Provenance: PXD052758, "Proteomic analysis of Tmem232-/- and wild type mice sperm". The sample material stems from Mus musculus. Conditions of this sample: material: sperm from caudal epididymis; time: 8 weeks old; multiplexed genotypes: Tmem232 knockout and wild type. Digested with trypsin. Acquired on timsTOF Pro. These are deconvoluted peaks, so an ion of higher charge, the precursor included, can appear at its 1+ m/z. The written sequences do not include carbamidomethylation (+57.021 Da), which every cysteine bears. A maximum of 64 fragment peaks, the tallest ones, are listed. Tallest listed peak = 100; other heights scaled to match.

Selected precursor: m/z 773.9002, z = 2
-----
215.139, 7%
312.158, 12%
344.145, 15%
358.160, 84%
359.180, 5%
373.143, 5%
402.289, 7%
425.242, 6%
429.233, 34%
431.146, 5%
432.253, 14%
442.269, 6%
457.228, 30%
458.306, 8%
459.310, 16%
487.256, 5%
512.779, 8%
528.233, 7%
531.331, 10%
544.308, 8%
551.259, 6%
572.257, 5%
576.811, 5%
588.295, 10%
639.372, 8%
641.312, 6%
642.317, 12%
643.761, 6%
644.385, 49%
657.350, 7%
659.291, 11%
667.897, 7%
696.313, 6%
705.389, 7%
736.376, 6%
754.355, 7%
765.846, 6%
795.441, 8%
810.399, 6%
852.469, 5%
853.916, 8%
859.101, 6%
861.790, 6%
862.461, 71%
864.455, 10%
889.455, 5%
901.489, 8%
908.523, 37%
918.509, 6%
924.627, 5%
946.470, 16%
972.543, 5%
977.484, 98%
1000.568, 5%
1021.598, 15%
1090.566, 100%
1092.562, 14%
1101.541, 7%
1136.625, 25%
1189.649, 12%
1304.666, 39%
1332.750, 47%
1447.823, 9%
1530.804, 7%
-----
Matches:
  LEDVLDSMWGILR, 99%
Theoretical neutral mass: 1545.7861 Da; Precursor mass error: -0.2 ppm; Backbone bonds with an ion: 7 of 12; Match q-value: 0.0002; Protein match: Nesprin-2 (Syne2, Q6ZWQ0); Taxon: Mus musculus; Order not shown by the fragments: L1-E2, S7-M8, G10-R13
Marked peaks: 215.139 (a2), 344.145 (EDV internal), 358.160 (b3), 429.233 (a4), 457.228 (b4), 458.306 (y4), 644.385 (y5), 754.355 (b7-H2O), 862.461 (y7), 977.484 (y8), 1090.566 (y9), 1189.649 (y10), 1304.666 (y11)